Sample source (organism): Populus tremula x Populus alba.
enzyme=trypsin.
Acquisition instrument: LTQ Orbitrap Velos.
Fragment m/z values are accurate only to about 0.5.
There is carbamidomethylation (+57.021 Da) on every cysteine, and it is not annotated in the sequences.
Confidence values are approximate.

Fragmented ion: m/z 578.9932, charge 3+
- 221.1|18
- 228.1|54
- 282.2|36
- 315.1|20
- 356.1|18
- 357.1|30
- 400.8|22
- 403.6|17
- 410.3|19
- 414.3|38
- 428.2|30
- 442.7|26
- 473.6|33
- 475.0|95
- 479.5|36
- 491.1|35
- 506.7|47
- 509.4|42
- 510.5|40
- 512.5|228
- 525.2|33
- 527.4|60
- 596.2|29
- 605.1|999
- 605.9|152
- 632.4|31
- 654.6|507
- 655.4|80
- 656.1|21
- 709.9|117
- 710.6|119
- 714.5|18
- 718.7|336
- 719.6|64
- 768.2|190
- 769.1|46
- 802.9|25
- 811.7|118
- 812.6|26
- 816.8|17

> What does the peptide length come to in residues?
Residues: 16.

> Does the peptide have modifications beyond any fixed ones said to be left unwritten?
No reportable modification.

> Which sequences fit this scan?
{"ISVQVPNLGIHFSPAR": 0.99}

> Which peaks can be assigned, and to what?
y11++: 605.1
y12++: 654.6
y13++: 718.7
y14+++: 512.5
y14++: 768.2
y15++: 811.7
b5: 527.4
y2-H2O: 228.1
b5-H2O: 509.4
y7++: 414.3
b3-H2O: 282.2
b4: 428.2
y8++: 442.7

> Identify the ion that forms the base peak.
m/z 605.1 is due to y11++, that is, the last 11 residues (PNLGIHFSPAR), charge 2+.